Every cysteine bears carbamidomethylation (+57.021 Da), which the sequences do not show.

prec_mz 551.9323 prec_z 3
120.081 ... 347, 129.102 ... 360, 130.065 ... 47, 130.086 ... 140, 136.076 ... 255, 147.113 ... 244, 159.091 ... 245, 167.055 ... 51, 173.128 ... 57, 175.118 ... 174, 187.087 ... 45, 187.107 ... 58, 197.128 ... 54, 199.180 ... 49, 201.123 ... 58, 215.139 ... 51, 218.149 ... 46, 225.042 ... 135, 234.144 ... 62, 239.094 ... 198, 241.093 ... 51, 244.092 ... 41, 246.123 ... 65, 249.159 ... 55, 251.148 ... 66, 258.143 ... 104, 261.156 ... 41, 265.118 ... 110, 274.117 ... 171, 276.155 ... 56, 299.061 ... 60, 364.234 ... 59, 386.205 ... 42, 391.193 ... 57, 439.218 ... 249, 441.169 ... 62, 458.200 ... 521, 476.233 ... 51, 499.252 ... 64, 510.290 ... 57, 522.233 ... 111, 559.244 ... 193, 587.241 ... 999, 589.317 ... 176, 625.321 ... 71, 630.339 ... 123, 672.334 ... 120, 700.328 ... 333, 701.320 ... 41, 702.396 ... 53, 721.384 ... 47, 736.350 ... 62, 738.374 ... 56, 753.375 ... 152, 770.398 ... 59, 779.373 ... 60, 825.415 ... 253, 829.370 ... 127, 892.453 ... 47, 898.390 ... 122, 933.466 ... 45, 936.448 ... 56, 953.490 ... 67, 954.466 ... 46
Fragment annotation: 129.102 y1-H2O | 130.086 y1-NH3 | 136.076 imm(Y) | 147.113 y1 | 159.091 imm(W) | 246.123 SW-CO internal | 258.143 y2-H2O | 274.117 SW internal | 276.155 y2 | 439.218 y3 | 441.169 b4-NH3 | 458.200 b4 | 559.244 a5 | 587.241 b5 | 672.334 a6 | 700.328 b6 | 738.374 y5 | 825.415 y6 | 829.370 b7 | 898.390 b8-H2O | 936.448 y7-H2O | 954.466 y7
Peptide: RDADELESWIYEK, probability 0.99
PTMs: none | Chemical formula: C73H108N18O26 | Calculated monoisotopic mass: 1652.7682 Da | Error: +4.1 ppm | Explained intensity: 59% | From protein: SPTA (MEDL_68691, A0A8S3VPY6) | Organism: Mytilus edulis | Observed mass: 1652.775 Da | Order not shown by the fragments: R1-D4, W9-I10

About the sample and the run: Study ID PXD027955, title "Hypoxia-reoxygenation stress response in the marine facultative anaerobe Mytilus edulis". Material from Mytilus edulis was analysed. The sample: material: digestive gland mitochondria; extract: phosphoprotein enrichment; treatment: hypoxia-reoxygenation (10 min anoxia, 15 min reoxygenation). The peptides come from proteins digested with trypsin. The instrument used was Q Exactive.